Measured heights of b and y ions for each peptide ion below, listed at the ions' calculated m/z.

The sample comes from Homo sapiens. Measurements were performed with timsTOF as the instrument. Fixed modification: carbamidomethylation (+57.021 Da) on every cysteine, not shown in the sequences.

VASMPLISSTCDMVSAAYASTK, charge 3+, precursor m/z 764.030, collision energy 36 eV
248.160 4 (y2+)
258.145 17 (b3+)
335.193 15 (y3+)
356.187 20 (y7++)
389.185 16 (b4+)
406.230 15 (y4+)
449.237 22 (y9++)
486.238 12 (b5+)
569.293 22 (y5+)
599.322 10 (b6+)
640.330 23 (y6+)
652.286 18 (y12++)
702.810 15 (y13++)
711.367 15 (y7+)
712.406 27 (b7+)
789.842 15 (y15++)
798.399 100 (y8+)
799.438 19 (b8+)
846.384 10 (y16++)
886.470 11 (b9+)
897.468 20 (y9+)
951.453 9 (y18++)
987.518 7 (b10+)
1016.973 9 (y19++)
1028.508 5 (y10+)
1096.008 6 (y21++)
1143.535 6 (y11+)
1262.576 11 (b12+)
1303.566 6 (y12+)
1393.616 6 (b13+)
1491.645 5 (y14+)
1579.716 8 (b15+)

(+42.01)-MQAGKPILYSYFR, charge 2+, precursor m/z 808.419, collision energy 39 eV
302.117 25 (b2+)
322.187 38 (y2+)
373.154 74 (b3+)
430.175 35 (b4+)
485.251 75 (y3+)
558.270 37 (b5+)
572.283 20 (y4+)
655.323 27 (b6+)
735.346 44 (y5+)
768.407 40 (b7+)
848.430 32 (y6+)
881.491 35 (b8+)
961.514 28 (y7+)
1058.567 100 (y8+)
1131.587 42 (b10+)
1186.662 24 (y9+)
1243.683 39 (y10+)
1294.650 32 (b11+)
1314.720 30 (y11+)
1441.718 21 (b12+)

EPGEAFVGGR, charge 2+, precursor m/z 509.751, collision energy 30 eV
227.103 16 (b2+)
232.140 25 (y2+)
284.124 22 (b3+)
289.162 31 (y3+)
388.230 25 (y4+)
484.204 24 (b5+)
535.299 100 (y5+)
606.336 64 (y6+)
730.341 13 (b7+)
735.378 22 (y7+)
792.400 49 (y8+)

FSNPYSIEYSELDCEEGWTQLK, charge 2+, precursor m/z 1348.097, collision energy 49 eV
349.151 100 (b3+)
388.255 61 (y3+)
489.303 39 (y4+)
609.267 61 (b5+)
809.383 36 (b7+)
861.446 44 (y7+)
990.489 46 (y8+)
1101.489 45 (b9+)
1265.547 33 (y10+)
1317.563 26 (b11+)
1430.647 34 (b12+)